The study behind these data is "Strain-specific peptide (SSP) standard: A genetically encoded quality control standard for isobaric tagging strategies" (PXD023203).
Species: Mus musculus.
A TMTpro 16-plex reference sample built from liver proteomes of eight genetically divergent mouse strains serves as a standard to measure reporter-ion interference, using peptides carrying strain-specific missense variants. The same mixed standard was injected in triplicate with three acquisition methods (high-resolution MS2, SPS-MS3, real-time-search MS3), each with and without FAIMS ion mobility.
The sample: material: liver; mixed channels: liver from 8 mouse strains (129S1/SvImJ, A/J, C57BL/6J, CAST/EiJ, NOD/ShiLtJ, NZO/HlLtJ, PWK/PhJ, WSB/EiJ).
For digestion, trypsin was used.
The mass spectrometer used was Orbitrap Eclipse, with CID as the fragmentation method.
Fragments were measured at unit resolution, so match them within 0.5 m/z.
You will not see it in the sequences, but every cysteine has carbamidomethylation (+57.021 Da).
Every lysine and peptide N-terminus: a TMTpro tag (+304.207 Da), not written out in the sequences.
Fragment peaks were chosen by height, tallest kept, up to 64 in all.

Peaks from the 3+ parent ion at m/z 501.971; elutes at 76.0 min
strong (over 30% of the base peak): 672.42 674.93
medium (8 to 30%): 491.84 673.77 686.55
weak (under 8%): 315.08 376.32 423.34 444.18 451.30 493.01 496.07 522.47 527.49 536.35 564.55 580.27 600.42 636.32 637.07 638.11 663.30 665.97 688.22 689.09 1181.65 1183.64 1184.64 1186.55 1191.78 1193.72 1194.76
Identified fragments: 451.30: y1+, 522.47: y2+, 673.77: y3+, 491.84: b7++
Peptide matches:
1) ASIAALEAK and a sodium ion in place of a proton (+21.982 Da), position not fixed by the fragments (very weak)
Observed mass: 1502.891 Da